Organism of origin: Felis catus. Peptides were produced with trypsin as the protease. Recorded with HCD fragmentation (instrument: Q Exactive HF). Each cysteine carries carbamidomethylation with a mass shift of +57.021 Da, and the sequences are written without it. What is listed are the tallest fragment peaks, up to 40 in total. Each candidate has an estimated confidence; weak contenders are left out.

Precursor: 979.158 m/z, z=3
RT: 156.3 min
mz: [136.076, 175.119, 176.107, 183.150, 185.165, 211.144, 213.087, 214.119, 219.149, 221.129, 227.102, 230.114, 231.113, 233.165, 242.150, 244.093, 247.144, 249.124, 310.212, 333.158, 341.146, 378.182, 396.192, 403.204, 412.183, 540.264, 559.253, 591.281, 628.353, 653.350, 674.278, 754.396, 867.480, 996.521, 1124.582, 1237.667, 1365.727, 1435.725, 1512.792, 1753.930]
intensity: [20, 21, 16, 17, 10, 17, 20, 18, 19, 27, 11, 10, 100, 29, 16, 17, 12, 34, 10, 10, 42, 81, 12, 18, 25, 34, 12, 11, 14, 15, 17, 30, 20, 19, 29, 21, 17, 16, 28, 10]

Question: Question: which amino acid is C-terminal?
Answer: R, that is, arginine.

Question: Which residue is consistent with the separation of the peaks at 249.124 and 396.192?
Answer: Measured gap 147.068 versus residue mass 147.068: a match to phenylalanine (F).

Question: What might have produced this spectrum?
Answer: FTFIPDQAFDQLFQLQEITLHNNR 0.99

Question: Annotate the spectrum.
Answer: 175.119 (y1), 183.150 (internal IP-CO), 211.144 (internal IP), 213.087 (internal PD), 221.129 (a2), 231.113 (b2-H2O), 242.150 (internal QL), 244.093 (internal DQ), 249.124 (b2), 341.146 (internal PDQ), 378.182 (b3-H2O), 396.192 (b3), 403.204 (y3), 412.183 (internal PDQA), 540.264 (y4), 559.253 (internal PDQAF), 653.350 (y5), 674.278 (internal PDQAFD), 754.396 (y6), 867.480 (y7), 996.521 (y8), 1124.582 (y9), 1237.667 (y10), 1365.727 (y11), 1512.792 (y12), 1753.930 (y14)